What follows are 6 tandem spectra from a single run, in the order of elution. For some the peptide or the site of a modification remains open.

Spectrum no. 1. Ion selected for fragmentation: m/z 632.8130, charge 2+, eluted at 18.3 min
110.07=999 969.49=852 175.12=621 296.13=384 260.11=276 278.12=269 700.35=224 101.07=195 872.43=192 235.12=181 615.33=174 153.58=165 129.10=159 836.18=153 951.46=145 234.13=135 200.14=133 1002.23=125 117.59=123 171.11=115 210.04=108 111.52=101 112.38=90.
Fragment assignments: 175.12 (y1), 700.35 (y6), 872.43 (y8), 969.49 (y9), 296.13 (b3), 278.12 (b3-H2O), 235.12 (int(HP)), 110.07 (imm(H))
Possible sequences:
1. ASHPTAPAEIDR - strong, 90%
Mass error: -7.4 ppm
Intensity explained: 63%
Bond coverage: 4 of 11
Source protein: TolB protein (NITMOv2_4438, A0A0K2GJK9)
Protein's organism: Nitrospira moscoviensis

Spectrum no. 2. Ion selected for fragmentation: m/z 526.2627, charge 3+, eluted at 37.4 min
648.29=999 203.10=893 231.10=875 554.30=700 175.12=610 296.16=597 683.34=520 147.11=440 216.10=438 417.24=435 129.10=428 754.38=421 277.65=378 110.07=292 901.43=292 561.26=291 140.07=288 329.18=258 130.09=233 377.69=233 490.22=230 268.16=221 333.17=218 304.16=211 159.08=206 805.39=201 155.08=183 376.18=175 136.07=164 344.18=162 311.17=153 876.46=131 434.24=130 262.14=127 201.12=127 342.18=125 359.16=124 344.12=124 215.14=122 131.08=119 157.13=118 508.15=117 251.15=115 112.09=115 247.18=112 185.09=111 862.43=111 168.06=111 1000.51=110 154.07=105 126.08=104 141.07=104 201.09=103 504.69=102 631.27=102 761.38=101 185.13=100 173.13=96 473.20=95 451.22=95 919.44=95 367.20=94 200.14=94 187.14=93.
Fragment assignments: 147.11 (y1), 262.14 (y2), 376.18 (y3), 490.22 (y4), 561.26 (y5), 648.29 (y6), 761.38 (y7), 862.43 (y8), 919.44 (y9), 231.10 (b2), 344.18 (b3), 129.10 (y1-H2O), 130.09 (y1-NH3), 359.16 (y3-NH3), 473.20 (y4-NH3), 631.27 (y6-NH3), 901.43 (y9-H2O), 451.22 (y9-H2O 2+), 1000.51 (y10-H2O), 203.10 (a2), 311.17 (int(ISQ-H2O)), 329.18 (int(ISQ)), 344.12 (int(NND))
Possible sequences:
1. TEISQVGTISANNDK - very strong, 99%
Mass error: -4.9 ppm
Intensity explained: 42%
Bond coverage: 11 of 14
Source protein: Chaperonin GroEL (groEL, A0A0K2G9S5)
Protein's organism: Nitrospira moscoviensis

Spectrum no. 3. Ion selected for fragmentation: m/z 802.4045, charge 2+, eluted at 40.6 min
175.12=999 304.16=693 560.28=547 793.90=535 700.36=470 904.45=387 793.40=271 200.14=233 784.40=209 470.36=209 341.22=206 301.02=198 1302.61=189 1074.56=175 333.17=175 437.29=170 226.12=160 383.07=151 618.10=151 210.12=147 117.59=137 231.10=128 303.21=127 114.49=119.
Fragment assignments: 175.12 (y1), 304.16 (y2), 700.36 (y6), 341.22 (b3), 904.45 (b7), 1074.56 (b9), 210.12 (b2-H2O), 200.14 (a2), 793.40 (p-H2O 2+), 793.90 (p-NH3 2+)
Possible sequences:
1. QVLYREDGLPEER - strong, 90%
Mass error: -3.6 ppm
Intensity explained: 61%
Bond coverage: 5 of 12
Source protein: Protein translocase subunit SecA (secA, A0A0K2G7Q5)
Protein's organism: Nitrospira moscoviensis

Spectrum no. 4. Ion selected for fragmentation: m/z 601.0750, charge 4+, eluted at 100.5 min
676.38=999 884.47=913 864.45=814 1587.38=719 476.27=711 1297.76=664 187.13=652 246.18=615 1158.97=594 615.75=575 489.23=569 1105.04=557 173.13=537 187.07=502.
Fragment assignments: 246.18 (y2), 476.27 (y4), 676.38 (y6), 864.45 (y8), 884.47 (b8), 187.07 (int(DA))
Possible sequences:
1. LDEVKDALLEIGIQGMTVTEVK - weak, 60%
2. other - weak, 40%

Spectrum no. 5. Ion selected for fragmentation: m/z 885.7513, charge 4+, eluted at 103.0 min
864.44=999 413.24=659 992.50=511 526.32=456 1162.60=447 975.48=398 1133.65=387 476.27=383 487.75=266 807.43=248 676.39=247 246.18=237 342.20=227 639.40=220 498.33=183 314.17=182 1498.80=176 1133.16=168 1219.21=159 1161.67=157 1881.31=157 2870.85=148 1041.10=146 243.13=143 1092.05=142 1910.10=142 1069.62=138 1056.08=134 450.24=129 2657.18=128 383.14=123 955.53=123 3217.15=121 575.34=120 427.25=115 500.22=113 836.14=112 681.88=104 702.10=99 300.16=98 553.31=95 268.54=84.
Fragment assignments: 246.18 (y2), 476.27 (y4), 575.34 (y5), 676.39 (y6), 807.43 (y7), 864.44 (y8), 992.50 (y9), 1162.60 (y11), 342.20 (b3), 413.24 (b4), 526.32 (b5), 639.40 (b6), 1910.10 (b17), 1133.16 (b20 2+), 955.53 (b26 3+), 975.48 (y9-NH3), 487.75 (y9-H2O 2+), 498.33 (a5), 243.13 (int(LE)), 300.16 (int(VEA)), 314.17 (int(EAI)), 427.25 (int(EAII))
Possible sequences:
1. LVEAIIKPFKLDEVKDALLEIGIQGMTVTEVK - strong, 90%
Mass error: -4.9 ppm
Intensity explained: 70%
Bond coverage: 14 of 31
Source protein: Nitrogen regulatory protein PII (glnB, A0A0K2G9Q0)
Protein's organism: Nitrospira moscoviensis

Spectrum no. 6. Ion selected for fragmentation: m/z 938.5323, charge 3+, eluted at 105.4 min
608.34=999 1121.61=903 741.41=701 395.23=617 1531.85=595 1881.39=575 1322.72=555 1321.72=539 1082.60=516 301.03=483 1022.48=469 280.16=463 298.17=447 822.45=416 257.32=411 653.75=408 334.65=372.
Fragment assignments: 395.23 (y3), 608.34 (y6), 1121.61 (y11), 1321.72 (y13), 1531.85 (y15), 741.41 (b7), 1082.60 (b10), 280.16 (int(VTP-H2O)), 298.17 (int(VTP)), 1322.72 (y13 iso1)
Possible sequences:
1. GEVKDVLLLDVTPLSLGIETLGGVFTK - strong, 90%
Mass error: -3.1 ppm
Intensity explained: 67%
Bond coverage: 7 of 26
Source protein: Chaperone protein DnaK (dnaK, A0A0K2GDF1)
Protein's organism: Nitrospira moscoviensis

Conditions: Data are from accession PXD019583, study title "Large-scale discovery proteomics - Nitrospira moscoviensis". The sample derives from Nitrospira moscoviensis. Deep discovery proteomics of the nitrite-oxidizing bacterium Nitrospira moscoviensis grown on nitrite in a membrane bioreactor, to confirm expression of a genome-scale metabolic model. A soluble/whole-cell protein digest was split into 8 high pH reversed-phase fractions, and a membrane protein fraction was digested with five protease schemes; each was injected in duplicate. Enzyme: trypsin. Instrument: Q Exactive.